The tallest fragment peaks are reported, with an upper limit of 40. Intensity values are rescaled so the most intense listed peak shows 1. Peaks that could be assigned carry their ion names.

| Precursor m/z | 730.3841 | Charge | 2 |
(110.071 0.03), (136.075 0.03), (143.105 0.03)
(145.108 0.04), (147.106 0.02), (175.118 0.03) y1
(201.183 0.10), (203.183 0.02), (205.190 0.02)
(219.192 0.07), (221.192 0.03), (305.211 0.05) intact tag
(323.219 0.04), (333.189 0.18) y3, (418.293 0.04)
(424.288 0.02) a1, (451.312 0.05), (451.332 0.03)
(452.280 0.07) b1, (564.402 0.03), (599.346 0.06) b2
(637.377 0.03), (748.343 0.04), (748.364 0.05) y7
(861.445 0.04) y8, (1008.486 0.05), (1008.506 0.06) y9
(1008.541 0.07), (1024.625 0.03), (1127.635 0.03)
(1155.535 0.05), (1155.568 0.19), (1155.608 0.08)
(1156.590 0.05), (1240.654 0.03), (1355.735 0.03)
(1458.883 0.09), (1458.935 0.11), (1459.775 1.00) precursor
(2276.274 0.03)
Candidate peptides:
#1 [iTRAQ8plex]-FFITQADTGR: firm, 99%
PTMs: an iTRAQ 8-plex tag on the N-terminus
Chemical formula: C59[13C]7H102N17[15N]O19
Calculated monoisotopic mass: 1458.7774 Da
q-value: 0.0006

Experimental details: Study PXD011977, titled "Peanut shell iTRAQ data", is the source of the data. Source species: Arachis hypogaea. Sample conditions: run type: fraction series; material: shell; extract: high-pH reversed-phase peptide fraction; itraq channels: mixed treatment conditions. Protein cleavage by trypsin. Instrument | TripleTOF 5600.